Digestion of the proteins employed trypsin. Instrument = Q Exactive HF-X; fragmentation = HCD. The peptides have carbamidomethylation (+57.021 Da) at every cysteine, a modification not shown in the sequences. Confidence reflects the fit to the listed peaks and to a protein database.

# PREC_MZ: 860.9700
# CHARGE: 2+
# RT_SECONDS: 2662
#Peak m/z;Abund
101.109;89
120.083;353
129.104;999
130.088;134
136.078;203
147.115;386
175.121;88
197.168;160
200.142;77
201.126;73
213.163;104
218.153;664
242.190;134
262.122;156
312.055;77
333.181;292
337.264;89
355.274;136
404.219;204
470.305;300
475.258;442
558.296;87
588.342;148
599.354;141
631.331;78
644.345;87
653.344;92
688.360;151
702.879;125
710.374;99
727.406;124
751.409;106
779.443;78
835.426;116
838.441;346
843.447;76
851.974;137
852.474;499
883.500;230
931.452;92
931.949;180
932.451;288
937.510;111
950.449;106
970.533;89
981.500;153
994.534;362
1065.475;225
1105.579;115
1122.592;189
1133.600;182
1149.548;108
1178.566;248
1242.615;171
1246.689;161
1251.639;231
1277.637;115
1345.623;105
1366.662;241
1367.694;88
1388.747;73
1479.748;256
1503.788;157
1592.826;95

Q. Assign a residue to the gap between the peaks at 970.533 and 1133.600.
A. The match is tyrosine (Y): gap 163.067, residue mass 163.063.

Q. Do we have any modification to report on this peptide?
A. Modifications to report: none.

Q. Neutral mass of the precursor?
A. M = (m/z − 1.00728) × 2 = 1719.925 Da.

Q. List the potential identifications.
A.
#1 KLLDEQGVSYIAADAK (confidence 99%)

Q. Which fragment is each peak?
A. 101.109 is a1, 129.104 is y1-18, 130.088 is y1-17, 136.078 is immonium Y, 147.115 is y1, 200.142 is y2-18, 201.126 is y2-17, 218.153 is y2, 242.190 is b2, 333.181 is y3, 337.264 is b3-18, 355.274 is b3, 404.219 is y4, 470.305 is b4, 475.258 is y5, 558.296 is b10-18^2+, 588.342 is y6, 599.354 is b5, 710.374 is b6-17, 727.406 is b6, 751.409 is y7, 838.441 is y8, 883.500 is b8, 937.510 is y9, 970.533 is b9, 994.534 is y10, 1122.592 is y11, 1133.600 is b10, 1246.689 is b11, 1251.639 is y12, 1366.662 is y13, 1388.747 is b13, 1479.748 is y14, 1503.788 is b14, 1592.826 is y15

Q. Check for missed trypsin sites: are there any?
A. 1; cleavage was missed after K1.

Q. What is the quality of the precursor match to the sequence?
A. Compared with the calculated m/z (860.9594), the error amounts to +12.3 ppm.

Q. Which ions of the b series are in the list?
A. b2, b3, b4, b5, b6, b8, b9, b10, b11, b13 and b14.